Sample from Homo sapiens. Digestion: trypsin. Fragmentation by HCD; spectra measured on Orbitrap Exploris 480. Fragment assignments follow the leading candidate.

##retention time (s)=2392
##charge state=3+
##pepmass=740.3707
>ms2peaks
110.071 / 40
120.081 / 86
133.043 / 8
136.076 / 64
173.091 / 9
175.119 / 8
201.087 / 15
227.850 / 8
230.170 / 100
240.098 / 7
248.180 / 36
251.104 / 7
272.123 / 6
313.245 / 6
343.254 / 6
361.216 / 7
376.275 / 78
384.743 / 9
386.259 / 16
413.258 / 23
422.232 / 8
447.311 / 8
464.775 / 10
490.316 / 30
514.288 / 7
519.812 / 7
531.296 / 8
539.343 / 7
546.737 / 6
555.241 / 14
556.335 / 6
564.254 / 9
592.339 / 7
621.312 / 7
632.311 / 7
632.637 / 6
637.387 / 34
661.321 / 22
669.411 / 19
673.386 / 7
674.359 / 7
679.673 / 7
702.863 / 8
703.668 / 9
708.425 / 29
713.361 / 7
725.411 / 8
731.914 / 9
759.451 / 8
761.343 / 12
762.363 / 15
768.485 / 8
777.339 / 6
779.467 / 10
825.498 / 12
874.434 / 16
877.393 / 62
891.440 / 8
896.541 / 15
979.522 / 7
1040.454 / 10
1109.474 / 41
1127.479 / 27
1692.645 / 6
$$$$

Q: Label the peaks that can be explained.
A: y1 +K[TMT6plex] = 376.275; y2 +N = 490.316; y3 +F = 637.387; y4 +A = 708.425; y5 +A = 779.467; y7 +AE = 979.522; b1 +[TMT6plex]-M = 361.216; b4 +NAD = 661.321; b5 +T = 762.363; b6 +D = 877.393; b7 +Y = 1040.454; b8 +S = 1127.479; b8-H2O = 1109.474; internal-AE-CO = 173.091; internal-AE = 201.087; internal-YS = 251.104; internal-AEA = 272.123; F immonium = 120.081; Y immonium = 136.076; tag ion = 230.170

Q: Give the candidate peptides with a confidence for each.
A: [TMT6plex]-MNADTDYSIAEAAFNK[TMT6plex]
Match confidence: almost certain, 99%

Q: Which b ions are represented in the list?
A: b1, b4, b5, b6, b7 and b8.

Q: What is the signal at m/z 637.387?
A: The signal at m/z 637.387 is annotated y3: the last 3 residues (FNK), charge 1+.

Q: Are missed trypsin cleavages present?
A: No missed sites.

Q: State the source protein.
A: Maltose/maltodextrin-binding periplasmic protein (malE, P0AEX9, Escherichia coli), residues 230 to 245.